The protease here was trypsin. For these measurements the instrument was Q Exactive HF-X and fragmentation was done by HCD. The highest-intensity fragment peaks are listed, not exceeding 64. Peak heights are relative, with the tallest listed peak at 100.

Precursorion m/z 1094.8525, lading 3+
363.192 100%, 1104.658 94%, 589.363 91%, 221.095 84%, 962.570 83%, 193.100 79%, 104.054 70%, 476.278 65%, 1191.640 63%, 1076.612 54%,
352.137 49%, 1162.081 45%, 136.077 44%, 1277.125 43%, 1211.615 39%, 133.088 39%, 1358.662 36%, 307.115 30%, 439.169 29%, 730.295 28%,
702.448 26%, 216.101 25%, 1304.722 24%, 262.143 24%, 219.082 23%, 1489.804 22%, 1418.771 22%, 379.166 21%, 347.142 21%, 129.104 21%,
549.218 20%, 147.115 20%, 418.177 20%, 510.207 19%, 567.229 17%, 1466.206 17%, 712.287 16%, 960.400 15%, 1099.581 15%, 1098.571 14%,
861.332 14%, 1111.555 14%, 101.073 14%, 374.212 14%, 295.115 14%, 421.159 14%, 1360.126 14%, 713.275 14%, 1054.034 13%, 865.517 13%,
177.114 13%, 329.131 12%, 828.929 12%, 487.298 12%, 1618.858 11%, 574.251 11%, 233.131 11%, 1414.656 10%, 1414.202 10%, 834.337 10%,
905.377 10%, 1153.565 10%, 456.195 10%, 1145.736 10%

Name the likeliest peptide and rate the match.
- GYMSQYMVTDNDKMEANLDNPYILITDK (99%)

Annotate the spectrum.
immonium Q (101.073) | immonium M (104.054) | y1-H2O (129.104) | immonium Y (136.077) | y1 (147.115) | a2 (193.100) | SQ internal (216.101) | MS internal (219.082) | b2 (221.095) | y2 (262.143) | YM internal (295.115) | MSQ-H2O internal (329.131) | MSQ internal (347.142) | b3 (352.137) | y3 (363.192) | PYI internal (374.212) | SQY internal (379.166) | b4-H2O (421.159) | b4 (439.169) | y4 (476.278) | PYIL internal (487.298) | YMSQ internal (510.207) | b5-H2O (549.218) | b5 (567.229) | y5 (589.363) | y6 (702.448) | b6-H2O (712.287) | b6-NH3 (713.275) | b6 (730.295) | b7 (861.332) | y7 (865.517) | b8 (960.400) | y8 (962.570) | y18++ (1054.034) | y9 (1076.612) | y19++ (1111.555) | y20-NH3++ (1153.565) | y20++ (1162.081) | y10 (1191.640) | y21++ (1211.615) | y22++ (1277.125) | y11 (1304.722) | y23++ (1358.662) | y12 (1418.771) | y25++ (1466.206) | y13 (1489.804) | y14 (1618.858)

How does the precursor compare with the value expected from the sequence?
The calculated m/z equals 1094.8383; accordingly, the error equals +13.0 ppm.

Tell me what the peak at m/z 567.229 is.
What appears at m/z 567.229 is b5, namely the first 5 residues (GYMSQ), charge 1+.